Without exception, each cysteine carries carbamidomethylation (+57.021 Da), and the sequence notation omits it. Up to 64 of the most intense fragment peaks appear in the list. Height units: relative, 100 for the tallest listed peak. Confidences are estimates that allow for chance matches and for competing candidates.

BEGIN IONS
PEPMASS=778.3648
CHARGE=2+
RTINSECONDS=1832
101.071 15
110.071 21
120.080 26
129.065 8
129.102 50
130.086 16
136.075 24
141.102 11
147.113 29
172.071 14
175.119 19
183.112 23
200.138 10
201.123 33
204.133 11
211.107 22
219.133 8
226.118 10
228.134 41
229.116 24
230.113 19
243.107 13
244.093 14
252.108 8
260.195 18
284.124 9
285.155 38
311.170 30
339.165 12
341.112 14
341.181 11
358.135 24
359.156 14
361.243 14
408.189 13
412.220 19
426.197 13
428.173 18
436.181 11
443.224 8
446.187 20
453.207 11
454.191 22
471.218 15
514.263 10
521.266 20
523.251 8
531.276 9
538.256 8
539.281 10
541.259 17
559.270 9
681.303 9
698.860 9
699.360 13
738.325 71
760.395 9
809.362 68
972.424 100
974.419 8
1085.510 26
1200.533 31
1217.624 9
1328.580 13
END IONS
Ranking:
1) LNGADIYAGCCTLK 0.99
Mass error: -1.3 ppm
Intensity explained: 62%
Bond coverage: 11 of 13
Protein: Heterogeneous nuclear ribonucleoprotein L-like (HNRNPLL, Q8WVV9)
Position in protein: 225-238
Species: Homo sapiens
Neutral mass: 1554.715 Da
Residues whose order the peaks leave open: L1-N2
Fragment matches: 101.071 is GA-CO internal, 129.065 is GA internal, 129.102 is y1-H2O, 130.086 is y1-NH3, 136.075 is Imm-Y, 147.113 is y1, 172.071 is NG internal, 200.138 is a2, 201.123 is DI-CO internal, 211.107 is b2-NH3, 228.134 is b2, 229.116 is DI internal, 243.107 is NGA internal, 244.093 is GAD internal, 260.195 is y2, 285.155 is b3, 339.165 is b4-NH3, 358.135 is NGAD internal, 361.243 is y3, 443.224 is a5, 453.207 is b5-H2O, 454.191 is b5-NH3, 471.218 is b5, 681.303 is y5, 738.325 is y6, 809.362 is y7, 972.424 is y8, 1085.510 is y9, 1200.533 is y10

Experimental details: The sample material stems from Homo sapiens. Conditions of this sample: run type: fraction series; strain: MHCC97H; material: cells; health: hepatocellular carcinoma; method: Q Exactive, data-dependent LC-MS/MS. The fragments were produced by HCD.